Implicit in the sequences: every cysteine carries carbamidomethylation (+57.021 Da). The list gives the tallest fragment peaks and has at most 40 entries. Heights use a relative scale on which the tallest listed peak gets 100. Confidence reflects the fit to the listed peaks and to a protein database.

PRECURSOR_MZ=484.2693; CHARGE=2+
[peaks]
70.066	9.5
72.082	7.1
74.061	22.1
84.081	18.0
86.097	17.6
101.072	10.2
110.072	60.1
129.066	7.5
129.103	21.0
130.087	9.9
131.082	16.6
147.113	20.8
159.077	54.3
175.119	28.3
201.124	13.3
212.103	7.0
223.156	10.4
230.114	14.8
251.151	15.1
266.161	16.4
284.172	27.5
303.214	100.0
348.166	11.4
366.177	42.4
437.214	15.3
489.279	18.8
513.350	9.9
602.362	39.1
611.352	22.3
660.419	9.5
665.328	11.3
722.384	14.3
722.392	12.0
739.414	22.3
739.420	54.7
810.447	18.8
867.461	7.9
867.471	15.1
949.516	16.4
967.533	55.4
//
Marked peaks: [(84.081, "immonium K-NH3"), (86.097, "immonium L/I"), (110.072, "immonium H"), (175.119, "y1"), (201.124, "a2"), (223.156, "internal LH-CO"), (251.151, "internal LH"), (303.214, "y2"), (348.166, "b3-H2O"), (366.177, "b3"), (437.214, "internal HLAD"), (489.279, "y4"), (602.362, "y5"), (665.328, "b6"), (722.392, "y6-NH3"), (739.420, "y6"), (967.533, "parent")]
Sequences that fit:
- DLHLADKR (prob. 99%)
Mods: none | Formula: C41H70N14O13 | Calculated mass: 966.5247 Da | Bond coverage: 5 of 7 | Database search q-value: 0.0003 | From protein: nitric oxide dioxygenase (SMACR_05696, A0A8S8ZP45) | Residues: 370-377 | Observed mass: 966.524 Da

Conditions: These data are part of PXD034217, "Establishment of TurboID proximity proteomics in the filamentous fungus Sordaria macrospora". Organism: Sordaria macrospora. The protease used was trypsin. The spectra were recorded on Q Exactive HF. Processing: isotope clusters collapsed and converted to charge 1; other peaks left as measured.